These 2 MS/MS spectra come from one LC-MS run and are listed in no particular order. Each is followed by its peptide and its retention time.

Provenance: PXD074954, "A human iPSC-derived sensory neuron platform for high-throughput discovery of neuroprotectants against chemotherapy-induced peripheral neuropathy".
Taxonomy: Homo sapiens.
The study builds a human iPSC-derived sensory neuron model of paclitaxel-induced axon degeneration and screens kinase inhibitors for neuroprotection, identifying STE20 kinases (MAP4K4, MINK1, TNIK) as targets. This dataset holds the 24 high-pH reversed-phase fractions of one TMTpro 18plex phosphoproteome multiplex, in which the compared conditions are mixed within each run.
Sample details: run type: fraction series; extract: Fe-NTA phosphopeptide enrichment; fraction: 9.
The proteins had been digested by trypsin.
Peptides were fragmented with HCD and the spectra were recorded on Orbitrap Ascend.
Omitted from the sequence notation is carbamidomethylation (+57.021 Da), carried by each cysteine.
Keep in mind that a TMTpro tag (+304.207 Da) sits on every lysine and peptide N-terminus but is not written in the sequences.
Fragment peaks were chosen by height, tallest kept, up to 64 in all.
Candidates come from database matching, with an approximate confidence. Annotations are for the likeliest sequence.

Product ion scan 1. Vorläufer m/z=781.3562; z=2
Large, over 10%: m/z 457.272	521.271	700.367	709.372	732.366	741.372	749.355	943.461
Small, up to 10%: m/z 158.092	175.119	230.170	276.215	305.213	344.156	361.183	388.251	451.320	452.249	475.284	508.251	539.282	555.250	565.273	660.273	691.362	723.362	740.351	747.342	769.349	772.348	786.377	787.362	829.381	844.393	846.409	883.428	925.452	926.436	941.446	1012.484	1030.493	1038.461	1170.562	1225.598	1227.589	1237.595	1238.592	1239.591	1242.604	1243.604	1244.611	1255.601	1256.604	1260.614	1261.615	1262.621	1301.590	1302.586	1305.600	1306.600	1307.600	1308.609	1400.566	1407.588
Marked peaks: 175.119 -> y1, 361.183 -> y3, 508.251 -> y4, 565.273 -> y5, 749.355 -> y7, 846.409 -> y8, 943.461 -> y9, 452.249 -> b1, 158.092 -> y1-NH3, 344.156 -> y3-NH3, 829.381 -> y8-NH3, 925.452 -> y9-H2O, 926.436 -> y9-NH3, 1012.484 -> y10-H3PO4, 521.271 -> b2-H3PO4, 555.250 -> b2-CH4SO, 732.366 -> precursor-H3PO4^2, 772.348 -> precursor-H2O^2, 305.213 -> cleaved tag
Likeliest peptide: M[Oxidation]S[Phospho]PPPSGFGER
P(correct): 99%
Competing matches: none found
tR = 35.7 min

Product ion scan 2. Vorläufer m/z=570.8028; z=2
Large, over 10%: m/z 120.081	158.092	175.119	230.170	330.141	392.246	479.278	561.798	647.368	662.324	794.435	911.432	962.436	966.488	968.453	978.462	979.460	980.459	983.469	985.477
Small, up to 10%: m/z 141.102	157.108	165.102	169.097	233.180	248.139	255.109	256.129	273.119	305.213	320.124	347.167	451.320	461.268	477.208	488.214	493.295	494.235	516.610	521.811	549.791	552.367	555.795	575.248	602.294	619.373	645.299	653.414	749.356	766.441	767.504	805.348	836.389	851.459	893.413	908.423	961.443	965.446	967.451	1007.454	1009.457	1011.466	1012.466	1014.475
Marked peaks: 175.119 -> y1, 347.167 -> y3, 494.235 -> y4, 662.324 -> y6, 749.356 -> y7, 392.246 -> b1, 479.278 -> b2, 647.368 -> b4, 794.435 -> b5, 851.459 -> b6, 966.488 -> b7, 157.108 -> y1-H2O, 158.092 -> y1-NH3, 273.119 -> y2-NH3, 330.141 -> y3-NH3, 477.208 -> y4-NH3, 645.299 -> y6-NH3, 461.268 -> b2-H2O, 619.373 -> a4, 766.441 -> a5, 561.798 -> precursor-H2O^2, 256.129 -> internal-SPA, 320.124 -> internal-FGD, 488.214 -> internal-PAFGD, 120.081 -> F immonium, 305.213 -> cleaved tag
Likeliest peptide: SSPAFGDR
P(correct): 99%
Competing matches: none found
tR = 33.2 min